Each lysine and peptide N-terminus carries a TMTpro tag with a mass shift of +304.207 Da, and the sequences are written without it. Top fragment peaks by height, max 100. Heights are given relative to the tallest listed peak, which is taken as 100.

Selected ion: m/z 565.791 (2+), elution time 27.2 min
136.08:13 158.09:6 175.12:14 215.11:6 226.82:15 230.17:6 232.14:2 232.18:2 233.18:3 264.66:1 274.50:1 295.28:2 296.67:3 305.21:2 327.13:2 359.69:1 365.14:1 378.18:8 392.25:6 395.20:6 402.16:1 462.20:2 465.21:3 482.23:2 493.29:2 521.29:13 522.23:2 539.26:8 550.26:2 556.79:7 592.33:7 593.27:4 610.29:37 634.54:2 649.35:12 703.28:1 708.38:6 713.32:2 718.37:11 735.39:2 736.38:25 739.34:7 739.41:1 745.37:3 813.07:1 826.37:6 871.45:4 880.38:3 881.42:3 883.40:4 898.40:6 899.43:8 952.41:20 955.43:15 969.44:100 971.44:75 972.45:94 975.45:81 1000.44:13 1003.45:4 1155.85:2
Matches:
  SEAGSYGR (very high, 99%)
Mods: only the fixed ones | Monoisotopic mass: 1129.5688 Da | Matched intensity: 30% | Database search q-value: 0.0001 | Measured neutral mass: 1129.567 Da
Peak identities: 175.12 y1 | 232.14 y2 | 395.20 y3 | 482.23 y4 | 539.26 y5 | 610.29 y6 | 739.34 y7 | 392.25 b1 | 521.29 b2 | 592.33 b3 | 649.35 b4 | 736.38 b5 | 158.09 y1-NH3 | 215.11 y2-NH3 | 378.18 y3-NH3 | 465.21 y4-NH3 | 522.23 y5-NH3 | 593.27 y6-NH3 | 718.37 b5-H2O | 493.29 a2 | 708.38 a5 | 556.79 prec-H2O²⁺ | 365.14 internal GSYG | 136.08 imm. Y | 305.21 tag ion

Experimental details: Digest: trypsin. Acquisition instrument: Orbitrap Fusion Lumos.